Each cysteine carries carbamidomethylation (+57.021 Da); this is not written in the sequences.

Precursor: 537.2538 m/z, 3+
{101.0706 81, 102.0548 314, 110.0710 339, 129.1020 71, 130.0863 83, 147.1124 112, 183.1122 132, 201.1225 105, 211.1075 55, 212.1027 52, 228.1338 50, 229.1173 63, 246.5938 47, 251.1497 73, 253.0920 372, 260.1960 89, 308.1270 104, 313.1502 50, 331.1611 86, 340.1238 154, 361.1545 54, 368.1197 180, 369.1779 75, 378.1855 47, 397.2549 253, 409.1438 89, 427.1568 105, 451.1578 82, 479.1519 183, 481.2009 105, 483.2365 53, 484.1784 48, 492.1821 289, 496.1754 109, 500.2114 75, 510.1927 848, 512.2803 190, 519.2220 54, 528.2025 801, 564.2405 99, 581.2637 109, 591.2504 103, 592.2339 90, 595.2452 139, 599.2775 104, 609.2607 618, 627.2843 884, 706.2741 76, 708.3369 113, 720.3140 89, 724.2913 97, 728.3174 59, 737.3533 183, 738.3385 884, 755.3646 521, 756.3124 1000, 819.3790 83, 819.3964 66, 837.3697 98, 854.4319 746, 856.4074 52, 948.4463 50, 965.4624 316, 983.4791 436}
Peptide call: HDSSTVEVQDDHIK
Estimated confidence: 0.99
PTMs: none
Monoisotopic mass: 1608.7380 Da
Error: +1.0 ppm
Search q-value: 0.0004
Order not fixed by the main ion series: H1-D2, Q9-D10
Annotation: imm Q = 101.0706 | imm E = 102.0548 | imm H = 110.0710 | y1-H2O = 129.1020 | y1-NH3 = 130.0863 | y1 = 147.1124 | internal-TV-H2O = 183.1122 | internal-TV = 201.1225 | internal-VE-H2O = 211.1075 | internal-VQ = 228.1338 | internal-VE = 229.1173 | internal-HI = 251.1497 | b2 = 253.0920 | y2 = 260.1960 | b3 = 340.1238 | internal-DDH = 368.1197 | y6-H2O++ = 369.1779 | y6++ = 378.1855 | y3 = 397.2549 | b4-H2O = 409.1438 | b4 = 427.1568 | internal-DDHI = 481.2009 | y8-H2O++ = 483.2365 | internal-QDDH = 496.1754 | a5 = 500.2114 | b5-H2O = 510.1927 | y4 = 512.2803 | b5 = 528.2025 | b6-H2O = 609.2607 | a7 = 728.3174 | y6-H2O = 737.3533 | y6-NH3 = 738.3385 | y6 = 755.3646 | b7 = 756.3124 | b8-H2O = 837.3697 | y7 = 854.4319 | y8-H2O = 965.4624 | y8 = 983.4791

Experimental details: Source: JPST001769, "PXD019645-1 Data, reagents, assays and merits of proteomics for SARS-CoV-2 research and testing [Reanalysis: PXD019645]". Digestion of the proteins employed trypsin. The mass spectrometer was Orbitrap Fusion Lumos.